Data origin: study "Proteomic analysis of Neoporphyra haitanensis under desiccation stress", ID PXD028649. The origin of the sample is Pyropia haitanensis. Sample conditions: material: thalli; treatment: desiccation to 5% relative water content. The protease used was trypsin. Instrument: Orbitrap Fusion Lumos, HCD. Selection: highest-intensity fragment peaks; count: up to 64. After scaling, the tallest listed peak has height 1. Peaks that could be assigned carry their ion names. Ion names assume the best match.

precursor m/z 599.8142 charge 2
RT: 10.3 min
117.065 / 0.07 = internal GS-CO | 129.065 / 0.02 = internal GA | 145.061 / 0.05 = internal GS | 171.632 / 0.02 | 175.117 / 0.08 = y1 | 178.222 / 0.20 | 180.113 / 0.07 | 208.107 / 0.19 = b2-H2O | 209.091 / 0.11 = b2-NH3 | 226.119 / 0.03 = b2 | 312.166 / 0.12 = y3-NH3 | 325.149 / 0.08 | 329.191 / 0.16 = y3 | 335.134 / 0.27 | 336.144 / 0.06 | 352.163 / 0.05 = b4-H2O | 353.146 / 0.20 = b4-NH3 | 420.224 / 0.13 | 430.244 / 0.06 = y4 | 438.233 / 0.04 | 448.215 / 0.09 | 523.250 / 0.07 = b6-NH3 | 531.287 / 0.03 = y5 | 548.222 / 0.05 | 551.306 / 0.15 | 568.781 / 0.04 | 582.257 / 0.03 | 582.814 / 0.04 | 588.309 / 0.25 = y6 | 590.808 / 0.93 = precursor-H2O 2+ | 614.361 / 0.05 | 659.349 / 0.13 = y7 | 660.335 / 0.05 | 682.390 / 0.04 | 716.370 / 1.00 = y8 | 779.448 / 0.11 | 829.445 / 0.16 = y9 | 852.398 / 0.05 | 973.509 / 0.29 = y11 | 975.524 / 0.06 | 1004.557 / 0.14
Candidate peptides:
1) QPGSIGAGTTPGR [secure, 99%]
Chemical formula: C49H83N17O18; Monoisotopic mass: 1197.6102 Da; Share of listed intensity explained: 69%; Neutral mass: 1197.614 Da